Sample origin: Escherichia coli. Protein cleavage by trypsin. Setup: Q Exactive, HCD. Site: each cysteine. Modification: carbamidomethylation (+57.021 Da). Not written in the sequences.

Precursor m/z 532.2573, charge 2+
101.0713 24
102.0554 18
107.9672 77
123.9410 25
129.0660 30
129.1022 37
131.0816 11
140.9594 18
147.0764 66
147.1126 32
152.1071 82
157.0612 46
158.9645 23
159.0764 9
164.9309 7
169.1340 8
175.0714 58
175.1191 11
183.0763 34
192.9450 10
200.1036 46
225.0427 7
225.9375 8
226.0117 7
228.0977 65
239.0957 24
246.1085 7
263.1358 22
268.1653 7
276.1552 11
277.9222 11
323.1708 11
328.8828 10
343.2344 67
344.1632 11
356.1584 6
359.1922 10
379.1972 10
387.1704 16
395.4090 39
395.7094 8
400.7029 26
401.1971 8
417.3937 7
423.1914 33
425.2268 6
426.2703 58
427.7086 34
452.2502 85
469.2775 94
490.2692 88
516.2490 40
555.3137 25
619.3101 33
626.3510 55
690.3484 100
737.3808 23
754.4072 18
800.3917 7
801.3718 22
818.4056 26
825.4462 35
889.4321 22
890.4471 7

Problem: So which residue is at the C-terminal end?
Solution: Lysine, written K.

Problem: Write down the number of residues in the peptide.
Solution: 9 residues.

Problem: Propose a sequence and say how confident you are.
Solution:
1. SSAQAK[Crotonyl]M[Oxidation]EK, probability 99%

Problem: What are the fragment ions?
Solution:
immonium Q: 101.0713
immonium E: 102.0554
y1-H2O: 129.1022
a2: 147.0764
y1: 147.1126
b2-H2O: 157.0612
b2: 175.0714
b3-H2O: 228.0977
b3: 246.1085
y2: 276.1552
b4-H2O: 356.1584
y3-CH4SO: 359.1922
y6-H2O^2: 400.7029
y6-NH3^2: 401.1971
y3: 423.1914
y4-CH4SO: 555.3137
y4: 619.3101
y5-CH4SO: 626.3510
y5: 690.3484
y6-CH4SO: 754.4072
y6-H2O: 800.3917
y6: 818.4056
y7-CH4SO: 825.4462

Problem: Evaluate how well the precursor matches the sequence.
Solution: The computed m/z is 532.2581; the error is therefore -1.4 ppm.